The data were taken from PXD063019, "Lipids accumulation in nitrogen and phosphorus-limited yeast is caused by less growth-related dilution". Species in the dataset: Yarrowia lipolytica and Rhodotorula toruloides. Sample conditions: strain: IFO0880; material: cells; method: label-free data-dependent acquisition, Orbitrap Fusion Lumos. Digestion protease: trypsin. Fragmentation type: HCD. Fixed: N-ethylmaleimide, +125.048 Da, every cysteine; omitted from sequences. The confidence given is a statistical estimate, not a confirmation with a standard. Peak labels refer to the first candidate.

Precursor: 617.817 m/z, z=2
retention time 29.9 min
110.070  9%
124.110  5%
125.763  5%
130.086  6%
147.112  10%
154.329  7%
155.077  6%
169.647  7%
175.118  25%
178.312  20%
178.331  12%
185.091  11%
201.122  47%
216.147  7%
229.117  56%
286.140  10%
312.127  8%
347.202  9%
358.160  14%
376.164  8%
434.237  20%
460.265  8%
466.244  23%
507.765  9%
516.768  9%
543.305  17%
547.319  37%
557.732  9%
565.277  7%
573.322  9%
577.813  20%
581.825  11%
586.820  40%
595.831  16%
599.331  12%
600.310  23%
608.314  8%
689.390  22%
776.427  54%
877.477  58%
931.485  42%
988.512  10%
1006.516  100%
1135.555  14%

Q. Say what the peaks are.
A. 175.118 y1; 347.202 y3; 434.237 y4; 547.319 y5; 689.390 y7; 776.427 y8; 877.477 y9; 1006.516 y10; 1135.555 y11; 229.117 b2; 358.160 b3; 988.512 y10-H2O; 201.122 a2

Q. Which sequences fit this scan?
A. VEETSAALSATR
Estimated confidence: 0.99
Competing matches: -

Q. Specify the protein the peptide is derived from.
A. Pre-mRNA-processing factor 19 (FGENESH: predicted gene_1.769, A0A0K3C7T7, Rhodotorula toruloides), residues 176 to 187; the same sequence is also encoded elsewhere (other genes: 3).

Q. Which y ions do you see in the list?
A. y1, y3, y4, y5, y7, y8, y9, y10 and y11.

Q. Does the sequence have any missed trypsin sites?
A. Missed sites: 0.